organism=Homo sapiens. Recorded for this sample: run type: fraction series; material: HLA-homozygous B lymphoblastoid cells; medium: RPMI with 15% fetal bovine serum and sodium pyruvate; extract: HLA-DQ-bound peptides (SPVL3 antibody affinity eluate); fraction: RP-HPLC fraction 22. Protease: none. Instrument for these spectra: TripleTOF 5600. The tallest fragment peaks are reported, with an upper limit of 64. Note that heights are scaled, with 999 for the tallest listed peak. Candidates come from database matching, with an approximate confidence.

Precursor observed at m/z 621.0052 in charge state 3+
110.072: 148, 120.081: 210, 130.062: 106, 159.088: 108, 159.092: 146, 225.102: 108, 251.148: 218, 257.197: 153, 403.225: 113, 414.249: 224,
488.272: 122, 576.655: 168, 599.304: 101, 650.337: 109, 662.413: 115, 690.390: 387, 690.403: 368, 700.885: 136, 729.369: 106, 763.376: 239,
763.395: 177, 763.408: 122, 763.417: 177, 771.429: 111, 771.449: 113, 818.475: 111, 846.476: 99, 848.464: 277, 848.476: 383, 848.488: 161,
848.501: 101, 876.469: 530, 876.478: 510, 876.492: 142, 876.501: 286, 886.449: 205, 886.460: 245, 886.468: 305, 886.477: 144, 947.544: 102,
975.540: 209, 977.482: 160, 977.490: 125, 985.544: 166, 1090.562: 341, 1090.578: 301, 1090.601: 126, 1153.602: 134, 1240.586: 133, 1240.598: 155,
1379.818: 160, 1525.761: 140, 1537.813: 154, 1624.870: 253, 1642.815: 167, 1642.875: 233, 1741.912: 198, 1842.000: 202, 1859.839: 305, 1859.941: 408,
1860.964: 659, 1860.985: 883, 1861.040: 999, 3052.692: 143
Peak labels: 771.429 is y7, 886.460 is y8, 414.249 is b4, 690.390 is b6, 876.469 is b7, 975.540 is b8, 488.272 is b8++, 1090.562 is b9, 1642.875 is b14, 1153.602 is y10-H2O, 700.885 is b12-H2O++, 1537.813 is b13-H2O, 1624.870 is b14-H2O, 848.476 is a7, 947.544 is a8, 1860.985 is parent, 110.072 is H immonium, 159.092 is W immonium
Suggested sequence: LSGRLYWVDSKLHSIS
Match probability: 90%
Modifications: none
Precursor error: +2.4 ppm
Matched intensity: 33%
Cleavages seen: 6 of 15